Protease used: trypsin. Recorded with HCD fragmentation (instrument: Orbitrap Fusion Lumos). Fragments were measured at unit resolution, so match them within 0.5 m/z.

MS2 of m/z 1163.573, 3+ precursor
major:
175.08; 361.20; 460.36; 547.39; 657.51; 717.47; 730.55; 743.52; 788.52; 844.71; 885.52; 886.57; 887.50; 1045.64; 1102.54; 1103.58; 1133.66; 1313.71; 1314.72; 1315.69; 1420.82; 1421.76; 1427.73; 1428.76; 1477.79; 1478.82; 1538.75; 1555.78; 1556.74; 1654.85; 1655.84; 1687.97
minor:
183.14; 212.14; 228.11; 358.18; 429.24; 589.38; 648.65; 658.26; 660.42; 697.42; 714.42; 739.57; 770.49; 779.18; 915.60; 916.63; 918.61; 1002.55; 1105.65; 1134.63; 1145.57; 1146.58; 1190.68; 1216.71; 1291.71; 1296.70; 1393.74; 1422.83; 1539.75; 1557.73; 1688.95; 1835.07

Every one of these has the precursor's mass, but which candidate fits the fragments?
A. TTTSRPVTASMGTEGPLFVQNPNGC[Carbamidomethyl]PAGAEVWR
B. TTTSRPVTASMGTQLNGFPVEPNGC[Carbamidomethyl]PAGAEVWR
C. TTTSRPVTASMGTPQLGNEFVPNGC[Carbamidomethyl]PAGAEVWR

Candidate A, TTTSRPVTASMGTEGPLFVQNPNGC[Carbamidomethyl]PAGAEVWR. b and y ions matched to peaks: 31 for A, 22 for B and 23 for C.

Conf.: 0.99
Labelled peaks: 175.08 -> y(1) or a(2), 361.20 -> y(2), 460.36 -> y(3), 547.39 -> b(5), 589.38 -> y(4), 657.51 -> y(12)^2+, 660.42 -> y(5), 714.42 -> y(13)^2+, 717.47 -> y(6), 739.57 -> b(15)^2+, 743.52 -> b(7), 770.49 -> y(7)-H2O, 779.18 -> b(16)-H2O^2+, 788.52 -> y(7), 844.71 -> b(17)^2+, 885.52 -> y(8), 886.57 -> y(8) isotope, 915.60 -> b(9), 1002.55 -> b(10), 1045.64 -> y(9), 1102.54 -> y(10), 1103.58 -> y(10) isotope, 1105.65 -> a(11), 1133.66 -> b(11), 1134.63 -> b(11) isotope, 1190.68 -> b(12), 1216.71 -> y(11), 1291.71 -> b(13), 1296.70 -> y(12)-NH3, 1313.71 -> y(12), 1314.72 -> y(12) isotope, 1420.82 -> b(14), 1421.76 -> b(14) isotope, 1427.73 -> y(13), 1428.76 -> y(13) isotope, 1477.79 -> b(15), 1478.82 -> b(15) isotope, 1538.75 -> y(14)-NH3, 1539.75 -> y(14)-NH3 isotope, 1555.78 -> y(14), 1556.74 -> y(14) isotope, 1654.85 -> y(15), 1655.84 -> y(15) isotope, 1687.97 -> b(17), 1688.95 -> b(17) isotope, 1835.07 -> b(18)